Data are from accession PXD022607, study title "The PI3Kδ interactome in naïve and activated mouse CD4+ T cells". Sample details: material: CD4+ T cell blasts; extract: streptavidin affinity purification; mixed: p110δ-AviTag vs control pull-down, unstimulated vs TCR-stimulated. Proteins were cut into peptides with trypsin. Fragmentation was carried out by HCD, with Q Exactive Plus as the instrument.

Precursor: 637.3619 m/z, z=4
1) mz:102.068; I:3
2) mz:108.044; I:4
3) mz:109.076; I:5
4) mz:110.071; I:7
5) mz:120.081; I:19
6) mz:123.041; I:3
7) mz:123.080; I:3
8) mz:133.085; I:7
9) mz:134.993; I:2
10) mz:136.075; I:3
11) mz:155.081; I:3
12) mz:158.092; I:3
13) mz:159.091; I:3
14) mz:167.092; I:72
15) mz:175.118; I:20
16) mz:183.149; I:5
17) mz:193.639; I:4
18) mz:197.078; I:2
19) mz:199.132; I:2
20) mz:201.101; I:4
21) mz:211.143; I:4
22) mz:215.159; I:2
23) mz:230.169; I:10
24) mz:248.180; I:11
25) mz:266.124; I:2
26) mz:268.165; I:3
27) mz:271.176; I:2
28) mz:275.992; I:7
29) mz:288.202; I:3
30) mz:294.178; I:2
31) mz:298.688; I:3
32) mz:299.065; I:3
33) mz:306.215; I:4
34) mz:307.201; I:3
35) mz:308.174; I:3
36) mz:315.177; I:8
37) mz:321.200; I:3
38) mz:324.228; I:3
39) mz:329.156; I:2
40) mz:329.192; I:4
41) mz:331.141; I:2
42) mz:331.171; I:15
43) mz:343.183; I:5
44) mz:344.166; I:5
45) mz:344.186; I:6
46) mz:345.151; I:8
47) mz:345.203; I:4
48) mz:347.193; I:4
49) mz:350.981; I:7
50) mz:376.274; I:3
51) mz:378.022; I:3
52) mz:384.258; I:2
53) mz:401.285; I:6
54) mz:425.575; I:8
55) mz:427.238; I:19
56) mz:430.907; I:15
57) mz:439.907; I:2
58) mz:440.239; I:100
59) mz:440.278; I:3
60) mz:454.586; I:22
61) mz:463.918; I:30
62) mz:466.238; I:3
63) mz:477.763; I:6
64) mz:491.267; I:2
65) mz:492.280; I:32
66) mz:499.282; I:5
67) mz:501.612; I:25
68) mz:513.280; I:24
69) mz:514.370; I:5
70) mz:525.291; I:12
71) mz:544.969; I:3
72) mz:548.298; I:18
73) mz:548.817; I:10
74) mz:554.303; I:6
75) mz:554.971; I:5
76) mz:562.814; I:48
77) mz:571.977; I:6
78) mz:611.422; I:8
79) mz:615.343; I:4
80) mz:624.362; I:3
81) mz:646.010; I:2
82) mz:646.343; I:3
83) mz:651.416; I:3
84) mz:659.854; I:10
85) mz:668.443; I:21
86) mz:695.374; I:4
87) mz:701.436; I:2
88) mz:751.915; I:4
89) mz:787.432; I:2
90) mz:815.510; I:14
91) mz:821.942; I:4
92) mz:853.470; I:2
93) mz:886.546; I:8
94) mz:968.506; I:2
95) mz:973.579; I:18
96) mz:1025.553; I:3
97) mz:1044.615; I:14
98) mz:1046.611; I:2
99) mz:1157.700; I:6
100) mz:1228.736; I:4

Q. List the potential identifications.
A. (+229.16)-RAPSPDTAVH(+57.02)ALASAFGPLLLR, probability 90%

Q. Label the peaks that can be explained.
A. 110.07 [immonium H]; 120.08 [immonium F]; 155.08 [int(GP)]; 158.09 [y1-17]; 175.12 [y1]; 183.15 [int(PL-28)]; 193.64 [b1(2+)]; 211.14 [int(PL)]; 230.17 [tag ion]; 266.12 [int(H(+57.02)A)]; 268.17 [int(GPL)]; 271.18 [y2-17]; 288.20 [y2]; 306.22 [y5(2+)]; 321.20 [b4(2+)]; 324.23 [int(PLL)]; 384.26 [y3-17]; 401.29 [y3]; 427.24 [b6(2+)]; 440.24 [b10(3+)]; 440.28 [b2-17]; 463.92 [b11(3+)]; 466.24 [int(TAVH(+57.02))]; 477.76 [b7(2+)]; 501.61 [b12(3+)]; 513.28 [b8(2+)]; 514.37 [y4]; 525.29 [b13(3+)]; 554.30 [b14(3+)]; 562.81 [b9(2+)]; 611.42 [y5]; 624.36 [b4-17]; 646.01 [b17(3+)]; 646.34 [b17(3+) isotope]; 651.42 [y6-17]; 659.85 [b10(2+)]; 668.44 [y6]; 695.37 [b11(2+)]; 751.92 [b12(2+)]; 787.43 [b13(2+)]; 815.51 [y7]; 821.94 [b14-18(2+)]; 853.47 [b6]; 886.55 [y8]; 968.51 [b17(2+)]; 973.58 [y9]; 1025.55 [b8]; 1044.62 [y10]; 1157.70 [y11]; 1228.74 [y12]